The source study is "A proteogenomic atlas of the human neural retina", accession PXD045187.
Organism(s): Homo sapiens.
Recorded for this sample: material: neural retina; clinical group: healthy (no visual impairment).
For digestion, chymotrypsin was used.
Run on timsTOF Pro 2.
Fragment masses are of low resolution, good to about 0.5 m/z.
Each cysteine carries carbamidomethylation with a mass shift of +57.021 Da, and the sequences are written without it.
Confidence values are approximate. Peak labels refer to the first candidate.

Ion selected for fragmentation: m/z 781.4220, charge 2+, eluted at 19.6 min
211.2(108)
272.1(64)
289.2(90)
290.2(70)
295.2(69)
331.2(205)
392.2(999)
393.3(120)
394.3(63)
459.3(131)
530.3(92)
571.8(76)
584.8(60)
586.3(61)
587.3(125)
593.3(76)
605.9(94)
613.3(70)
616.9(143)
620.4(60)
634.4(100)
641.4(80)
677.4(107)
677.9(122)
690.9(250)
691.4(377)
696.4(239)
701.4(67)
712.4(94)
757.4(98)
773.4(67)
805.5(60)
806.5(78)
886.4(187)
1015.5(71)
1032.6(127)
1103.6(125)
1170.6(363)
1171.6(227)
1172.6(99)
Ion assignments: y2 +LY 295.2, y3 +P 392.2, y7 805.5, y10 +GAV 1032.6, y11 +A 1103.6, y13++ +CK 696.4, b3 +AVC 331.2, b4 +K 459.3, b5 +A 530.3, b6 +G 587.3, b8 +AV 757.4, b9 +E 886.4, b12 +KGV 1170.6, b13++ +P 634.4, b14++ +L 690.9, y10-NH3 1015.5, b7-NH3 641.4, y3 13C 393.3, b12 13C 1171.6
Candidates, best first:
1) AVCKAGAVEKGVPLY: 0.99
Modifications: only the fixed ones | Molecular formula: C70H116N18O20S | Precursor mass error: -2.5 ppm | Protein's organism: Homo sapiens | Observed mass: 1560.829 Da